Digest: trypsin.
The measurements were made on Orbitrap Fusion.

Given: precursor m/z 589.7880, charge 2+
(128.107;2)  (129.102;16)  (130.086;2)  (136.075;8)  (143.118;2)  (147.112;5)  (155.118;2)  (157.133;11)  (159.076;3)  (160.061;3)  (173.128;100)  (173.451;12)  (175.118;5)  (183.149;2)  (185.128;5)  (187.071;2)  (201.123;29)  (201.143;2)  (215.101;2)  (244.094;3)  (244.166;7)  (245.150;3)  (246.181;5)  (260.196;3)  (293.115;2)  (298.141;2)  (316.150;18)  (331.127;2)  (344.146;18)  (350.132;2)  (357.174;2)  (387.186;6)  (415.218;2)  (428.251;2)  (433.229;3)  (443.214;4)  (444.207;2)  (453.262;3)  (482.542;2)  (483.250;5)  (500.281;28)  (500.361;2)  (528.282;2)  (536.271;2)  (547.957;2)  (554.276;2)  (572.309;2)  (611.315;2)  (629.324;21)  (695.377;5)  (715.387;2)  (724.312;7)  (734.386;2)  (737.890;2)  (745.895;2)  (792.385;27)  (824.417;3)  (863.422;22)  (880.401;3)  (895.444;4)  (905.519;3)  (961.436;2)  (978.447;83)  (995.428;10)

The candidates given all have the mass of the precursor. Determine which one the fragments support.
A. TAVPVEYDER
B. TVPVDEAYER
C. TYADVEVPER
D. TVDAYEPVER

Answer: D, TVDAYEPVER.

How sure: high, 99%
Peak labels:
136.08 → immonium Y
159.08 → int DA-CO
173.13 → a2
175.12 → y1
187.07 → int DA
201.12 → b2
215.10 → int VD
293.12 → int YE
298.14 → b3-H2O
316.15 → b3
350.13 → int DAY
387.19 → b4
483.25 → y4-NH3
500.28 → y4
611.32 → y5-H2O
629.32 → y5
792.39 → y6
863.42 → y7
978.45 → y8
Apparently also in the isolation window: AIDGVYDSDPK, 2+, precursor 590.28. Ions: y1 147.11, b2 185.13, y2 244.17, b4 357.17, y6 724.31, y8 880.40, y9 995.43